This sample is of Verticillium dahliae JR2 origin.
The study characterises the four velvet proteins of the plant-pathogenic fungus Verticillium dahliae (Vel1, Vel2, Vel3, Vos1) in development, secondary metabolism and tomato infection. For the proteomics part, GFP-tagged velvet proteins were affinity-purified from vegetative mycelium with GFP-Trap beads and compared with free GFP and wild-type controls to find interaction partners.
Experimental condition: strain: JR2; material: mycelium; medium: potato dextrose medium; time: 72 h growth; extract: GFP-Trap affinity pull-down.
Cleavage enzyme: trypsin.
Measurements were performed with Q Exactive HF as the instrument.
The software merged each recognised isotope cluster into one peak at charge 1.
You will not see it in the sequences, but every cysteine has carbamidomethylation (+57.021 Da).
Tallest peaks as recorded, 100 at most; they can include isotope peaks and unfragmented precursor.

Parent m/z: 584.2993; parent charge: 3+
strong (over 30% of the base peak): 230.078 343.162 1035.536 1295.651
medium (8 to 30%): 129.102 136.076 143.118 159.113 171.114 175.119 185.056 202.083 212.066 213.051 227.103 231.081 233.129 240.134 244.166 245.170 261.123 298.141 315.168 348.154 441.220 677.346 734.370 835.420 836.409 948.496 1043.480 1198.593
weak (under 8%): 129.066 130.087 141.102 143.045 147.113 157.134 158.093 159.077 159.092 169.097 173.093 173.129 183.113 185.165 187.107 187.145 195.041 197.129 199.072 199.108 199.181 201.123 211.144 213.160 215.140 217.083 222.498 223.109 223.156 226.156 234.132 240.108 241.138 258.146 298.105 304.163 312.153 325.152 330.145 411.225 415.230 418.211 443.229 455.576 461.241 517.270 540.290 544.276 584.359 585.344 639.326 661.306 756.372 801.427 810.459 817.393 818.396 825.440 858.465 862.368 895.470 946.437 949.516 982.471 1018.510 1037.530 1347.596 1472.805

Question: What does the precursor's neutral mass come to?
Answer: 1749.876 Da, calculated as (m/z − 1.00728) × 3.

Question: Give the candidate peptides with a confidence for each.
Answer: DNLIPYSLTGHVHER
Confidence: 99%
Other candidates: none

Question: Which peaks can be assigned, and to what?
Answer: 136.076 = immonium Y, 158.093 = y1-17, 159.077 = int. TG, 173.129 = int. SL-28, 175.119 = y1, 183.113 = int. SL-18, 187.145 = int. LT-28, 197.129 = int. LT-18, 201.123 = int. SL, 202.083 = a2, 211.144 = int. IP, 212.066 = b2-18, 213.051 = b2-17, 215.140 = int. LT, 230.078 = b2, 231.081 = b2 M+1, 233.129 = int. PY-28, 234.132 = int. PY-28 M+1, 261.123 = int. PY, 304.163 = y2, 315.168 = a3, 325.152 = b3-18, 330.145 = int. PYS-18, 343.162 = b3, 348.154 = int. PYS, 418.211 = y7^2, 441.220 = y3, 461.241 = int. IPYS, 540.290 = y4, 639.326 = y11-18^2, 677.346 = y5, 734.370 = y6, 818.396 = y7-17, 835.420 = y7, 948.496 = y8, 1018.510 = y9-17, 1035.536 = y9, 1198.593 = y10, 1295.651 = y11